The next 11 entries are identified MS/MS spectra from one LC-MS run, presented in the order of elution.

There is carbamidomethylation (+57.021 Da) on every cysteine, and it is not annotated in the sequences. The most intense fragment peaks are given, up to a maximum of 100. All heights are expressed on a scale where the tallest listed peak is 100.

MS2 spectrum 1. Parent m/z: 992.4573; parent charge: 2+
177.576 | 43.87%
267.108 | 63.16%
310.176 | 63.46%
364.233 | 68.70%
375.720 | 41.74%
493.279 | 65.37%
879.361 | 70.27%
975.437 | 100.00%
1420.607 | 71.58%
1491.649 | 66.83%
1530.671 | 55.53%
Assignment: IIHEAGYSEEECKQYK (fairly high)
Molecular formula: C86H130N22O30S; Taxon: Homo sapiens
What each peak is: 310.176 = y2 | 1420.607 = y11 | 1491.649 = y12 | 879.361 = y14^2 | 364.233 = b3 | 493.279 = b4 | 267.108 = internal HE

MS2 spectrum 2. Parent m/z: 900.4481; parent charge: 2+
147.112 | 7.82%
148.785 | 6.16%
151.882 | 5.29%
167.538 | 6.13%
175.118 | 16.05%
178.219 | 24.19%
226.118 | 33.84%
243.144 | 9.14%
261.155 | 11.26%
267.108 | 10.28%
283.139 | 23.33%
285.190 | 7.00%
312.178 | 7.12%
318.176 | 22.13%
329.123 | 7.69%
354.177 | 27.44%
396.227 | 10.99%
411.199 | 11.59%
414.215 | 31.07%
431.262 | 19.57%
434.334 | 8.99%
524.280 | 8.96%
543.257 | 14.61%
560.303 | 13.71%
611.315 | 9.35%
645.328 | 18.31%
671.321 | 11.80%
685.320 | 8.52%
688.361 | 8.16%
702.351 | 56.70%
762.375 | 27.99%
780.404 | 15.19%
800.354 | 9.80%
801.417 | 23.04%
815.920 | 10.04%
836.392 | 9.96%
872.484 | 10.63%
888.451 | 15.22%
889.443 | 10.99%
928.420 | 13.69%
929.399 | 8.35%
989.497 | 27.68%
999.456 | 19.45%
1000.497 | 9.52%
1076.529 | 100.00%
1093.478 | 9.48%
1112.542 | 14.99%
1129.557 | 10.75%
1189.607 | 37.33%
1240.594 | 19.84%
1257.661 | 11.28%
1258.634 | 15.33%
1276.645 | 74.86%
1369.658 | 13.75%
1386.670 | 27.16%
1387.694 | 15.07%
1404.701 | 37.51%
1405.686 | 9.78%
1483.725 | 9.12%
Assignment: IYHEQEQALQELGNK (high)
Molecular formula: C78H122N22O27; Taxon: Homo sapiens
What each peak is: 147.112 = y1 | 261.155 = y2 | 318.176 = y3 | 431.262 = y4 | 560.303 = y5 | 688.361 = y6 | 872.484 = y8 | 1257.661 = y11 | 1386.670 = y12 | 762.375 = y13^2 | 414.215 = b3 | 543.257 = b4 | 671.321 = b5 | 800.354 = b6 | 928.420 = b7 | 999.456 = b8 | 1112.542 = b9 | 1240.594 = b10 | 1369.658 = b11 | 685.320 = b11^2 | 243.144 = y2-H2O
Probably mixed in: IGPQQSISTSVGPSASQR (2+), giving 175.118 = y1 | 396.227 = b4 | 524.280 = b5 | 611.315 = b6 | 645.328 = y6 | 702.351 = y7 | 801.417 = y8 | 888.451 = y9 | 989.497 = y10 | 1076.529 = y11 | 1276.645 = y13 | 1404.701 = y14

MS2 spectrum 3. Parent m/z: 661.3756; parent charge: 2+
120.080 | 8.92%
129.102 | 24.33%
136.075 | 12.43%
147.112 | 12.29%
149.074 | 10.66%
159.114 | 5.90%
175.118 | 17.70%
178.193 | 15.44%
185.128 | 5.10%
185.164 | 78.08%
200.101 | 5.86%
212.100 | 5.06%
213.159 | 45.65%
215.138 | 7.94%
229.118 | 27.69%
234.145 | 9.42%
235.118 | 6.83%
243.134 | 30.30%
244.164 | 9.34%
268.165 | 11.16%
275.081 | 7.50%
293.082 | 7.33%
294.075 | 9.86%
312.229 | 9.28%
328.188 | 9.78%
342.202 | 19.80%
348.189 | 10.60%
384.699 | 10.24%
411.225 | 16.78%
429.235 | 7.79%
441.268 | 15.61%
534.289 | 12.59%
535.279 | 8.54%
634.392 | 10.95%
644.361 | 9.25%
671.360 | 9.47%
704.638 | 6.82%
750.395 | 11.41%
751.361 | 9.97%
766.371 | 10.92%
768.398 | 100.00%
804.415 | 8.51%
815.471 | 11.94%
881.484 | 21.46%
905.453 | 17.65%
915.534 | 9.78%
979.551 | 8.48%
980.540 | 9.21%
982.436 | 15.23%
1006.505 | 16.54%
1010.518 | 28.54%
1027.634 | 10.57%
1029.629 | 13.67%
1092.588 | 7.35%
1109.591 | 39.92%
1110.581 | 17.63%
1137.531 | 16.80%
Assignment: IVVELPHSVNSK (high)
Molecular formula: C59H100N16O18; Taxon: Homo sapiens
What each peak is: 147.112 = y1 | 234.145 = y2 | 348.189 = y3 | 534.289 = y5 | 671.360 = y6 | 768.398 = y7 | 384.699 = y7^2 | 881.484 = y8 | 1010.518 = y9 | 1109.591 = y10 | 213.159 = b2 | 312.229 = b3 | 441.268 = b4 | 129.102 = y1-H2O | 750.395 = y7-H2O | 751.361 = y7-NH3 | 1092.588 = y10-NH3 | 185.164 = a2 | 215.138 = internal EL-CO | 229.118 = internal VE | 235.118 = internal PH | 243.134 = internal EL | 328.188 = internal VVE | 342.202 = internal VEL

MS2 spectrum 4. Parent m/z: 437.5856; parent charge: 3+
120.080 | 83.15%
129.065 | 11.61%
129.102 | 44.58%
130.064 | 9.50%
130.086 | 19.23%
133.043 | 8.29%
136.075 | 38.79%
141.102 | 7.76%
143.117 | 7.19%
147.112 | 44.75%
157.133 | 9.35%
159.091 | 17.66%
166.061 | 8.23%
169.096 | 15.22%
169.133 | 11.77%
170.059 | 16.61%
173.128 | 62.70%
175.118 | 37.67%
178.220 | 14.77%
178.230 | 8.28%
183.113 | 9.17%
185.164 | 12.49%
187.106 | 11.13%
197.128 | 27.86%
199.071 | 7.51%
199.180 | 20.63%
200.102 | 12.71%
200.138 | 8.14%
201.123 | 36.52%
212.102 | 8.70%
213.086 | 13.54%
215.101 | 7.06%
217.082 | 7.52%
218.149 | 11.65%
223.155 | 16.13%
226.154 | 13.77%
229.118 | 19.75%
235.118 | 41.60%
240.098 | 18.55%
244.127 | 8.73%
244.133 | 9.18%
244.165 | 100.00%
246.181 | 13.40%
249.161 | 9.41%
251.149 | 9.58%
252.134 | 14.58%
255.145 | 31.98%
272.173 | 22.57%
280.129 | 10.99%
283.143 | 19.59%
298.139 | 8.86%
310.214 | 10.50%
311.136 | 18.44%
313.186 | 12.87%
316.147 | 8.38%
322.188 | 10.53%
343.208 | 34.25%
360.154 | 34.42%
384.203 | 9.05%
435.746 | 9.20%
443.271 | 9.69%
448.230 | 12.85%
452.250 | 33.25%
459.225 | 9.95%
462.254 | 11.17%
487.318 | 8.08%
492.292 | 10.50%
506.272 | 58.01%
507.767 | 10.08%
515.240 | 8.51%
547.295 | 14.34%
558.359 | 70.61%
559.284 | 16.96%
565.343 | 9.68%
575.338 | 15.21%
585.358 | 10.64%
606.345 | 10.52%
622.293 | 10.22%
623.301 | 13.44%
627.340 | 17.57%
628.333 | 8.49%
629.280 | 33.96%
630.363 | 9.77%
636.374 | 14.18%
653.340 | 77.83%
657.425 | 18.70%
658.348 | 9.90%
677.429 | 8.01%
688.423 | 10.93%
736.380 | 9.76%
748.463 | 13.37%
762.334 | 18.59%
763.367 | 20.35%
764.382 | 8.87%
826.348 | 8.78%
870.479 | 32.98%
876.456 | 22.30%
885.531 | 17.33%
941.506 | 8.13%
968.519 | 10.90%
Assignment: VDLIDKFVHPK (high)
Molecular formula: C62H99N15O16; Taxon: Homo sapiens
What each peak is: 147.112 = y1 | 244.165 = y2 | 870.479 = y7 | 435.746 = y7^2 | 492.292 = y8^2 | 606.345 = y10^2 | 215.101 = b2 | 129.102 = y1-H2O | 130.086 = y1-NH3 | 226.154 = y2-H2O | 187.106 = a2 | 120.080 = imm. F
Probably mixed in: KAPDFVFYAPR (3+), giving 175.118 = y1 | 200.138 = b2 | 272.173 = y2 | 343.208 = y3 | 506.272 = y4 | 559.284 = b5 | 653.340 = y5

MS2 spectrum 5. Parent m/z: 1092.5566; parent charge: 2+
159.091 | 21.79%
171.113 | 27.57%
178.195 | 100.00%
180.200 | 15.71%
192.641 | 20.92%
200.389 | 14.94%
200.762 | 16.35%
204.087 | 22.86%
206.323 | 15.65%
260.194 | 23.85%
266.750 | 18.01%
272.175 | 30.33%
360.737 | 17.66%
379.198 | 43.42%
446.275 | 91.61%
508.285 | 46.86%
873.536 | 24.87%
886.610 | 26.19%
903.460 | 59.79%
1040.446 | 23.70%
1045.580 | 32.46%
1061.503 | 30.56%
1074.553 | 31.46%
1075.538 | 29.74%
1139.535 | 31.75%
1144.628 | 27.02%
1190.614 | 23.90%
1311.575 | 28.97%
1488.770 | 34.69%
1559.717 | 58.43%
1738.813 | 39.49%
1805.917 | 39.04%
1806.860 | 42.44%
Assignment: KYSPGYNTEVGDKWIWLK (fairly high)
Molecular formula: C104H150N24O28; Taxon: Homo sapiens
What each peak is: 260.194 = y2 | 446.275 = y3 | 873.536 = y6 | 1045.580 = y8 | 1488.770 = y12 | 1805.917 = y15 | 903.460 = y15^2 | 379.198 = b3 | 1139.535 = b10 | 1311.575 = b12 | 1738.813 = b15 | 159.091 = imm. W

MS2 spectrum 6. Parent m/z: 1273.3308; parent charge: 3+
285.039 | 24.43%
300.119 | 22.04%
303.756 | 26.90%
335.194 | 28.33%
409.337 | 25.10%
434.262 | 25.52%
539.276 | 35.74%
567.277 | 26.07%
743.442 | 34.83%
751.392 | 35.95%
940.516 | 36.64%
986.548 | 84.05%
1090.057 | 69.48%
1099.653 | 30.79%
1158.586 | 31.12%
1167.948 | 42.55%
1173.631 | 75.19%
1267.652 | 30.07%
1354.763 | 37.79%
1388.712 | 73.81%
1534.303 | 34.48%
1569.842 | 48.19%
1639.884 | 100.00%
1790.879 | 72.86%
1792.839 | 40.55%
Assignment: SPDPGILAYKPGSESVHTVDKPTSPSAIPDVLQVSTK (fairly high)
Molecular formula: C169H273N43O57; Taxon: Homo sapiens
What each peak is: 335.194 = y3 | 434.262 = y4 | 986.548 = y9 | 1099.653 = y10 | 1354.763 = y13 | 1639.884 = y16 | 1388.712 = y27^2 | 1534.303 = y29^2 | 1569.842 = y30^2 | 1173.631 = y34^3 | 300.119 = b3 | 567.277 = b6 | 751.392 = b8 | 1090.057 = b21^2 | 1267.652 = precursor-NH3^3

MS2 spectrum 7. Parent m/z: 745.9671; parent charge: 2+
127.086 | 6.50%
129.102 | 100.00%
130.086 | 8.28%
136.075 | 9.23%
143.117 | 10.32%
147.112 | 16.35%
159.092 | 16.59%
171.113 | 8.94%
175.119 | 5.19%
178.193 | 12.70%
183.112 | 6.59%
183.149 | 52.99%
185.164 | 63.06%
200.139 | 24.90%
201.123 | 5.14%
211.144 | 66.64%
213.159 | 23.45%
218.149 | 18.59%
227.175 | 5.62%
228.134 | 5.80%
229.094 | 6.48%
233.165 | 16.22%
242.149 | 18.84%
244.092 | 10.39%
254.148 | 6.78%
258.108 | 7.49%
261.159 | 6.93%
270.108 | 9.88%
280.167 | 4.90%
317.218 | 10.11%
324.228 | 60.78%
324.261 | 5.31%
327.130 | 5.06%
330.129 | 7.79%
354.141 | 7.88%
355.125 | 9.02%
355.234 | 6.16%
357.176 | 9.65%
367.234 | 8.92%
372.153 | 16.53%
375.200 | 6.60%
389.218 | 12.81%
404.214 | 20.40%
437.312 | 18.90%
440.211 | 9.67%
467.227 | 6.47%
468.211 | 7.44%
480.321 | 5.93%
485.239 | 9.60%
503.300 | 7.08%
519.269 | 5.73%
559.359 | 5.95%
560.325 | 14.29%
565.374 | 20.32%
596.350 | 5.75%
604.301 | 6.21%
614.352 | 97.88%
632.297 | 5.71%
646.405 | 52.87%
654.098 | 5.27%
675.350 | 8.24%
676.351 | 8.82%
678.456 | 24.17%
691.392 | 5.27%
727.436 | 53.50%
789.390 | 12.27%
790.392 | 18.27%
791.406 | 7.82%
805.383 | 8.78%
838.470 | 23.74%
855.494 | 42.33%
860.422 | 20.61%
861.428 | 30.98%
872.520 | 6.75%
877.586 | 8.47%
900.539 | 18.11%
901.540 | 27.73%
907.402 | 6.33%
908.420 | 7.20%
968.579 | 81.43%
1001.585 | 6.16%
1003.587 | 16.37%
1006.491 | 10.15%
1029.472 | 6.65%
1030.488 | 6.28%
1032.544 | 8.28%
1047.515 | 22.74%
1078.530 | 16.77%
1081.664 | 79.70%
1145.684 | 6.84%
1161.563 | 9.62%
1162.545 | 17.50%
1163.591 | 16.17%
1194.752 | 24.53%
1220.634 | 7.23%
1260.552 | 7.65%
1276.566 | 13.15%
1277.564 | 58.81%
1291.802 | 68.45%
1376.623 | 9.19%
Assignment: AKPLLLQLPIGEAK (high)
Molecular formula: C70H123N17O18; Taxon: Homo sapiens
What each peak is: 147.112 = y1 | 218.149 = y2 | 404.214 = y4 | 614.352 = y6 | 727.436 = y7 | 855.494 = y8 | 968.579 = y9 | 1081.664 = y10 | 1194.752 = y11 | 1291.802 = y12 | 646.405 = y12^2 | 200.139 = b2 | 877.586 = b8 | 129.102 = y1-H2O | 130.086 = y1-NH3 | 201.123 = y2-NH3 | 596.350 = y6-H2O | 838.470 = y8-NH3 | 183.112 = b2-NH3 | 280.167 = b3-NH3 | 258.108 = internal GEA | 324.228 = internal PLL | 355.234 = internal LLQ | 437.312 = internal PLLL | 565.374 = internal PLLLQ | 678.456 = internal PLLLQL
Probably mixed in: IVDDWANDGWGLK (2+), giving 213.159 = b2 | 317.218 = y3 | 503.300 = y4 | 675.350 = y6 | 789.390 = y7 | 860.422 = y8 | 1276.566 = y11

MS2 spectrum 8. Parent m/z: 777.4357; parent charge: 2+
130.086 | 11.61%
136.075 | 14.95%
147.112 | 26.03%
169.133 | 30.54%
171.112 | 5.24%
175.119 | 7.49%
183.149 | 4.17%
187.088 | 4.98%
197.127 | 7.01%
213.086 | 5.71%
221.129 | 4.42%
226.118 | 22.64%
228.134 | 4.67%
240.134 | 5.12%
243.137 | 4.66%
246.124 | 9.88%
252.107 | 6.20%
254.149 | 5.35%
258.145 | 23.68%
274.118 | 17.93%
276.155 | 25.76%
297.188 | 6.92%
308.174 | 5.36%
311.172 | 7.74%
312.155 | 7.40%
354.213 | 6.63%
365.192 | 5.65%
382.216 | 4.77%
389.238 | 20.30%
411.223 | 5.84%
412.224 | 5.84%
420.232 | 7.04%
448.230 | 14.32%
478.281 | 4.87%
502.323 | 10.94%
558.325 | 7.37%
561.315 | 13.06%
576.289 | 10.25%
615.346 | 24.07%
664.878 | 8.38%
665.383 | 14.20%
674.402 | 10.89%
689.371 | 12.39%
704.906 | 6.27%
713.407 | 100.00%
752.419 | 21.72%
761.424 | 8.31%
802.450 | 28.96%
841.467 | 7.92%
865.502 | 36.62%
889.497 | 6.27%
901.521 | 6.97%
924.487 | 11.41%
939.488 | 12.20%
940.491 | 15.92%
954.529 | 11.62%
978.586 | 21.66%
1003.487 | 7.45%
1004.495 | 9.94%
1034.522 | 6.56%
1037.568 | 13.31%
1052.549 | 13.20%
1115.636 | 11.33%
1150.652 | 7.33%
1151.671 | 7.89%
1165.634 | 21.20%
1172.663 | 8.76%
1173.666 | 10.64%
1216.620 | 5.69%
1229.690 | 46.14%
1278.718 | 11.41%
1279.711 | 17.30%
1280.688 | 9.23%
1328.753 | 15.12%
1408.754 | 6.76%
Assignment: GAPVGGHILSYLLEK (high)
Molecular formula: C72H116N18O20; Taxon: Homo sapiens
What each peak is: 147.112 = y1 | 276.155 = y2 | 389.238 = y3 | 502.323 = y4 | 665.383 = y5 | 752.419 = y6 | 865.502 = y7 | 978.586 = y8 | 1115.636 = y9 | 558.325 = y9^2 | 1172.663 = y10 | 1229.690 = y11 | 615.346 = y11^2 | 1328.753 = y12 | 664.878 = y12^2 | 713.407 = y13^2 | 226.118 = b3 | 576.289 = b7 | 689.371 = b8 | 802.450 = b9 | 889.497 = b10 | 1052.549 = b11 | 1165.634 = b12 | 1278.718 = b13 | 130.086 = y1-NH3 | 258.145 = y2-H2O | 169.133 = internal PV-CO | 197.127 = internal PV | 252.107 = internal GGH | 254.149 = internal PVG | 308.174 = internal GHI | 311.172 = internal PVGG | 365.192 = internal GGHI | 448.230 = internal PVGGH | 561.315 = internal PVGGHI | 136.075 = imm. Y | 1173.666 = y10 13C | 1279.711 = b13 13C

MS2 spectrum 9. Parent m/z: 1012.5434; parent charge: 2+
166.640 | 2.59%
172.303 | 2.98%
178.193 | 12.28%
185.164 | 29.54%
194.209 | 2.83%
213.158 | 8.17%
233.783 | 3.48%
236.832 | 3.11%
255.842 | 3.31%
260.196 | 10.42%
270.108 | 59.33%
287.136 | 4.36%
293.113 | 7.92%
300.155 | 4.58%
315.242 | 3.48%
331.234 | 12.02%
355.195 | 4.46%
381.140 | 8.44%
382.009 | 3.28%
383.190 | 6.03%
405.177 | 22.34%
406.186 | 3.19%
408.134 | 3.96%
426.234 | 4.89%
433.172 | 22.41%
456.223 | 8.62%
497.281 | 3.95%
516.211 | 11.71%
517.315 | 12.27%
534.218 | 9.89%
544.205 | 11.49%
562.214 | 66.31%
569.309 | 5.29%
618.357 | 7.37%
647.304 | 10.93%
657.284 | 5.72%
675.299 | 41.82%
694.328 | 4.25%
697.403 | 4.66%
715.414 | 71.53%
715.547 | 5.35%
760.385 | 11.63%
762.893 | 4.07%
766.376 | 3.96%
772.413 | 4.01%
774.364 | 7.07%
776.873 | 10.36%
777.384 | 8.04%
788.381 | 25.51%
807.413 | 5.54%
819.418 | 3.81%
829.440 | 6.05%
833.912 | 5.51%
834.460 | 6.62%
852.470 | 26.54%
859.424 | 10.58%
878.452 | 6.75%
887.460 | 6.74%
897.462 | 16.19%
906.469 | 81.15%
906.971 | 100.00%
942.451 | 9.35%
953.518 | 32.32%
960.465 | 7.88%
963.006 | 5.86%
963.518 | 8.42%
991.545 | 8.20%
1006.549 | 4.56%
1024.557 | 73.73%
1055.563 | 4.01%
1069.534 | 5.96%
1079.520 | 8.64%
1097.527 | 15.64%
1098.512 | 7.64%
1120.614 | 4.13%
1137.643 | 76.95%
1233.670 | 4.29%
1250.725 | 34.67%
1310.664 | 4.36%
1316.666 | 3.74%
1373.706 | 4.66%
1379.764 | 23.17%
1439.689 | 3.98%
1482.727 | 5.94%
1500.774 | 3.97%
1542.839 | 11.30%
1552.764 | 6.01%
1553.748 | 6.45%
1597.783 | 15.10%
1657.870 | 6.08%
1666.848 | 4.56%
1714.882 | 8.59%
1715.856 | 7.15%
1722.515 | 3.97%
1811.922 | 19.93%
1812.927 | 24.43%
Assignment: VLPGDYEILATHPTWALK (high)
Molecular formula: C96H146N22O26
What each peak is: 260.196 = y2 | 331.234 = y3 | 517.315 = y4 | 618.357 = y5 | 715.414 = y6 | 852.470 = y7 | 953.518 = y8 | 1024.557 = y9 | 1137.643 = y10 | 1250.725 = y11 | 1379.764 = y12 | 1542.839 = y13 | 1657.870 = y14 | 829.440 = y14^2 | 1714.882 = y15 | 1811.922 = y16 | 906.469 = y16^2 | 963.006 = y17^2 | 213.158 = b2 | 774.364 = b7 | 887.460 = b8 | 697.403 = y6-H2O | 834.460 = y7-H2O | 1006.549 = y9-H2O | 1120.614 = y10-NH3 | 897.462 = y16-H2O^2 | 185.164 = a2 | 270.108 = internal PGD | 293.113 = internal YE | 383.190 = internal LPGD | 433.172 = internal PGDY | 456.223 = internal PTWA | 562.214 = internal PGDYE | 569.309 = internal PTWAL | 675.299 = internal PGDYEI | 906.971 = y16^2 13C | 1812.927 = y16 13C

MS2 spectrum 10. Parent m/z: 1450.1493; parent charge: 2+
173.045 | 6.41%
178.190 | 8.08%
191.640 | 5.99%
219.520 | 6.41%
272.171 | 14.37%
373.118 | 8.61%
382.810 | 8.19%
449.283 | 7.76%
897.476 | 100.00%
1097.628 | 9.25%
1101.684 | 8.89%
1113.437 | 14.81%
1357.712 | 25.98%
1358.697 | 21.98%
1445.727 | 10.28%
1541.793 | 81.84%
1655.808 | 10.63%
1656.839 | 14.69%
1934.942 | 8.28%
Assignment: ECTMDLSEFMNPSPYTVPQEASLPR (fairly high)
Molecular formula: C124H191N31O43S3; Taxon: Homo sapiens
What each peak is: 272.171 = y2 | 897.476 = y8 | 1357.712 = y12 | 1541.793 = y14 | 373.118 = b3-H2O

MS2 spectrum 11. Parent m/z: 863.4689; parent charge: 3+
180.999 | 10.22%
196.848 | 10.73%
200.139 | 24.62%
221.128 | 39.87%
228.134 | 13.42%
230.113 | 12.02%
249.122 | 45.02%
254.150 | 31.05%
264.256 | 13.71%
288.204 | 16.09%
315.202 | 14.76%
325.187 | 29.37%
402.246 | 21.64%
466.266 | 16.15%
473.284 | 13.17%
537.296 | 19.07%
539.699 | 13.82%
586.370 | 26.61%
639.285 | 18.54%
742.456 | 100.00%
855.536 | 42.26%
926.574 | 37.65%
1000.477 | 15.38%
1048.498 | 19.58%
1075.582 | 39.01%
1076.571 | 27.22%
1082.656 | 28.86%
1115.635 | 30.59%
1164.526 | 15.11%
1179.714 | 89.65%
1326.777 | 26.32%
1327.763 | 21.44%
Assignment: TFIPGQGNNAYVFPGVALGVIAGGIR (fairly high)
Molecular formula: C120H186N32O32; Taxon: Homo sapiens
What each peak is: 288.204 = y2 | 402.246 = y4 | 473.284 = y5 | 586.370 = y6 | 742.456 = y8 | 855.536 = y9 | 926.574 = y10 | 1082.656 = y12 | 1179.714 = y13 | 1326.777 = y14 | 249.122 = b2 | 1000.477 = b10 | 221.128 = a2 | 228.134 = internal GVA | 254.150 = internal PGV | 325.187 = internal PGVA

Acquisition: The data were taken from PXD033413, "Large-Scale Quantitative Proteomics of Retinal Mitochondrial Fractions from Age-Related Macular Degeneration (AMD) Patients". Sample organism: Homo sapiens. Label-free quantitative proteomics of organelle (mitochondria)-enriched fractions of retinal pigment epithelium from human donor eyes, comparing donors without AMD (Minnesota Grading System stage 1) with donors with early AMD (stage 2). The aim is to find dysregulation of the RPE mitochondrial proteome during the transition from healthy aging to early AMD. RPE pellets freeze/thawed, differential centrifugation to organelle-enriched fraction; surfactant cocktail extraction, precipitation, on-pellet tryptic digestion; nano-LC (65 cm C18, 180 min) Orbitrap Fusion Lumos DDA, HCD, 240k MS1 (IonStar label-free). The sample: material: retinal pigment epithelium, organelle-enriched fraction; clinical group: early AMD (Minnesota Grading System stage 2). The protein sample was treated with trypsin for digestion. The mass spectrometer was Orbitrap Fusion Lumos.